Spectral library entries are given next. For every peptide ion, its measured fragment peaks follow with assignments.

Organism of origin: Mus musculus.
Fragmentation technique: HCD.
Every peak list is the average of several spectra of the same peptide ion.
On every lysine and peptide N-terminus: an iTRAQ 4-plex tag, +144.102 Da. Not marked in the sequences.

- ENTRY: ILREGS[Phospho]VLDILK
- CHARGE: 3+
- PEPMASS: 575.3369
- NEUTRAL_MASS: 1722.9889
ProductMz	Intensity	label
120.081	5
130.065	18
141.102	3
145.109	22	cleaved tag
147.113	3
159.092	4
171.149	4
175.119	5
199.181	3
201.124	10	int LD-CO
210.149	5
228.184	5
229.119	8	int LD
230.200	5	a1
258.194	3	b1
264.194	3	b3^2
290.214	4
291.216	77	y1
301.200	4
314.717	5
357.226	7	b5^2
366.231	4
391.233	4
391.736	57	b6-H3PO4^2
400.744	4
402.296	4
404.299	92	y2
418.761	10
427.273	44
436.278	4
441.271	41	b7-H3PO4^2
450.275	3
483.816	7
497.813	13	b8-H3PO4^2
510.350	3	b3-NH3
517.384	49	y3
536.679	9
542.011	6
542.346	10
542.679	91	p-H3PO4^3
543.013	100	p-H3PO4^3+i
548.682	16
554.824	4
555.326	72	b9-H3PO4^2
564.333	7
604.316	11	b9^2
611.866	4	b10-H3PO4^2
612.368	4	b10-H3PO4^2+i
632.411	54	y4
684.926	11	y11-H3PO4^2
741.464	26
745.495	16	y5
765.433	5
782.463	12	b6-H3PO4
844.568	7	y6
852.453	4
853.547	9
854.528	5
864.500	5
881.534	22	b7-H3PO4
965.534	5
966.553	4
994.610	4	b8-H3PO4
1109.646	20	b9-H3PO4
END
ID confidence: 99%

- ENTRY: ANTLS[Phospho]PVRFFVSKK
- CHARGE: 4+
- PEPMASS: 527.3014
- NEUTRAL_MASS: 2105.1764
ProductMz	Intensity	label
110.072	3
120.081	5	imm(F)
141.066	1
145.108	7	cleaved tag
186.088	3
188.152	5	a1
216.146	4	b1
291.216	5	y1
325.728	3	y3^2
330.190	3	b2
341.705	12
355.702	4
375.262	3	y4^2
400.587	1	y7^3
403.241	1	a3
413.228	5	b3-H2O
431.238	4	b3
442.277	2
448.795	5	y5^2
460.289	3
465.629	2
465.963	23	y9^3
483.289	4	b8-H3PO4^2
488.969	4
491.801	2
492.052	2
492.301	2
498.305	5
498.556	6
498.803	6
502.056	2
502.308	10
502.559	19
502.808	97	p-H3PO4^4
503.059	100	p-H3PO4^4+i
506.342	2
506.810	2
507.310	11
507.562	14
522.328	9	y6^2
560.349	3
560.683	5
579.343	3
591.868	6	y7-NH3^2
592.691	2
598.363	6
613.344	8	b5-H3PO4
616.039	2
616.367	6
621.705	2
622.041	18
626.385	4
628.376	3
641.400	2	y8-NH3^2
650.445	4	y3
652.412	3
698.445	2	y9^2
732.946	2	y10-H3PO4^2
738.436	2
749.508	2	y4
789.495	6	y11-H3PO4^2
824.985	2
840.016	4	y12-H3PO4^2
860.507	3
END
ID confidence: 99%

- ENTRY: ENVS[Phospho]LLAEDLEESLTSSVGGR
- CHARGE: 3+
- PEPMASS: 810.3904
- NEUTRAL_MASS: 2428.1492
ProductMz	Intensity	label
102.055	17	imm(E)
120.081	18
126.055	8
136.076	6
138.055	20
158.092	8	y1-NH3
168.066	7
173.128	6	int SL-CO
175.119	13	y1
199.071	7
201.087	15	int AE
201.123	18	int SL
204.086	9
215.139	8	int LT
227.066	7	int ED-H2O
229.117	11	int DL
232.140	10	y2
241.082	10	int EE-H2O
243.134	13	int LE
245.077	12	int ED
259.092	12	int EE
272.135	10	y3-NH3
289.162	29	y3
291.215	9
310.103	7
316.114	26	int AED
321.191	5
328.114	9
358.160	9	int EDL
388.193	6	b2
388.231	15	y4
427.251	8	int LLAE
429.198	7	int LAED
440.717	6
457.251	8	y5-H2O
459.268	6	a3
475.263	29	y5
476.257	6
487.265	28	b3
549.284	15
556.287	24	b4-H3PO4
562.295	58	y6
619.312	5
641.378	8
645.333	6	y7-H2O
663.342	100	y7
669.370	68	b5-H3PO4
754.461	8
776.427	29	y8
782.454	47	b6-H3PO4
845.447	6	y9-H2O
853.490	27	b7-H3PO4
863.458	47	y9
880.430	27	b6
951.465	13	b7
974.489	9	y10-H2O
982.535	13	b8-H3PO4
992.502	32	y10
1080.518	9	b8
1097.562	33	b9-H3PO4
1103.529	7	y11-H2O
1121.545	19	y11
1195.535	23	b9
1210.645	7	b10-H3PO4
END
ID confidence: 99%

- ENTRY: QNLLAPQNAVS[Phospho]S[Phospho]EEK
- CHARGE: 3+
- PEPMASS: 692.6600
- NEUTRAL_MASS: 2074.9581
ProductMz	Intensity	label
101.071	3	imm(Q)
110.071	6
145.109	13	cleaved tag
158.093	3	int NA-CO
163.119	11
169.096	3	int AP
186.087	4	int NA
198.123	6	int PQ-CO
226.118	32	int PQ
228.184	4
243.108	4	int QN
273.169	11	b1
291.216	34	y1
295.140	4
312.166	3
323.135	6
340.161	26	int PQN
341.160	3	int PQN+i
344.175	6
358.173	6
387.212	21	b2
394.169	3
402.248	8	y2-H2O
411.198	17	int APQN
420.259	17	y2
429.226	5
442.699	7	y6-H3PO4^2
460.698	3
465.249	5
472.301	25	a3
478.219	3	y7-H3PO4^2
482.230	4
499.298	3
500.296	68	b3
531.291	6	y3-H2O
541.768	3
547.808	9
549.301	7	y3
581.286	6
585.385	11	a4
590.291	8
598.805	9
611.380	4
613.380	71	b4
618.322	11	y4-H3PO4
646.318	4
647.795	3	y10-H3PO4^2
667.397	3	b5-NH3
669.332	6
670.325	3
682.418	4
684.417	100	b5
687.343	57
715.337	10
768.407	3
785.307	4
786.417	22
857.447	11
884.388	4	y6-H3PO4
909.529	3	b7
954.459	5
955.444	4
971.491	12
1082.522	4
END
ID confidence: 99%